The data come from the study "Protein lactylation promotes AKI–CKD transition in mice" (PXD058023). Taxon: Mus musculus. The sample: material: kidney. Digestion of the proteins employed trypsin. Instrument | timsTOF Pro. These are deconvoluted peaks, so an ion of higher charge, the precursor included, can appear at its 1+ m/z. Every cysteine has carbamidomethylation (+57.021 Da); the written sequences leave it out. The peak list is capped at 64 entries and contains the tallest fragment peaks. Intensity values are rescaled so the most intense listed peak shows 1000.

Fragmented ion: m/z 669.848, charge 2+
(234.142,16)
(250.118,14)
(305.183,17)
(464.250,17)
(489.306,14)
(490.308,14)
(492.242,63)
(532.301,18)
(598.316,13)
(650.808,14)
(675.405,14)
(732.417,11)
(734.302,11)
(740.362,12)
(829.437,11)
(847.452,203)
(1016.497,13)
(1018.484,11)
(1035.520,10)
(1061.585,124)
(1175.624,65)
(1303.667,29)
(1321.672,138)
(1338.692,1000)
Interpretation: YNK[hydroxyisobutyryl]DGSVAIASK (prob. 0.90)
PTMs: hydroxyisobutyrylation on K3 | Backbone bonds with an ion: 8 of 11 | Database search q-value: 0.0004 | Protein's organism: Mus musculus | Precursor neutral mass: 1337.681 Da | Residues whose order the peaks leave open: S6-V7, A8-I9, S11-K12
Peak labels: p = 1338.692, y9 = 847.452, y10 = 1061.585, y11 = 1175.624, b3 = 492.242, y3 = 305.183, a3 = 464.250, y2 = 234.142, y7 = 675.405, y5 = 489.306, a2 = 250.118, b9-H2O = 1016.497, y9-H2O = 829.437, y8 = 732.417, b6-NH3 = 734.302